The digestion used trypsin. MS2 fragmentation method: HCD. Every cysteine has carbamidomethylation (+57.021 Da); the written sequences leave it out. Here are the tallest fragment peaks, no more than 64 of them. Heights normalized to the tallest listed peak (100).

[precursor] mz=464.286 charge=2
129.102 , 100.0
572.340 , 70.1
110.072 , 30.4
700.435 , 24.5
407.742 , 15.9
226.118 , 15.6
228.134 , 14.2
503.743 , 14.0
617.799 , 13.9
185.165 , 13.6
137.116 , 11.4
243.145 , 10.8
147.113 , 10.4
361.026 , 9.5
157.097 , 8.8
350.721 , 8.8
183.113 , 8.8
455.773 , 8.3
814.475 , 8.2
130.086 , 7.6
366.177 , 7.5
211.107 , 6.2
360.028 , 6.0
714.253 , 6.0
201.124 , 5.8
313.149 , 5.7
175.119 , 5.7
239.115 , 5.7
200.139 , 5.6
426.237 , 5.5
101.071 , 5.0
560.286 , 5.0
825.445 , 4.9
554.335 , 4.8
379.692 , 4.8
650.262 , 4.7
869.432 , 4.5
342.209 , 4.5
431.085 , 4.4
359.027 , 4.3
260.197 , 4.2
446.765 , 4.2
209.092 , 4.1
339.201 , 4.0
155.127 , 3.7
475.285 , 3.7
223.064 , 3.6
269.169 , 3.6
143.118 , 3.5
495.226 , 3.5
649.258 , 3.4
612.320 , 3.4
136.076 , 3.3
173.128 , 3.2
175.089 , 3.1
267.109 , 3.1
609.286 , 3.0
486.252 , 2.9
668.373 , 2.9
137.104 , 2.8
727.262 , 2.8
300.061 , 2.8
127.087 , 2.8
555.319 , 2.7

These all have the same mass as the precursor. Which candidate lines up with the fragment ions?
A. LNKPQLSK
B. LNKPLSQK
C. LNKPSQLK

Choice C, LNKPSQLK. Matched b and y ions stand at 8 for A, 8 for B and 10 for C.

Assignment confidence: 99%
Assignments:
y1-H2O: 129.102
y5: 572.340
y6: 700.435
y7²⁺: 407.742
b2: 228.134
y1: 147.113
y6²⁺: 350.721
prec-NH3²⁺: 455.773
y7: 814.475
y1-NH3: 130.086
b2-NH3: 211.107
int. PSQ: 313.149
a2: 200.139
int. PSQL: 426.237
imm(Q): 101.071
y5-H2O: 554.335
y6-NH3²⁺: 342.209
y2: 260.197
b3-NH3: 339.201
y4: 475.285
b6: 668.373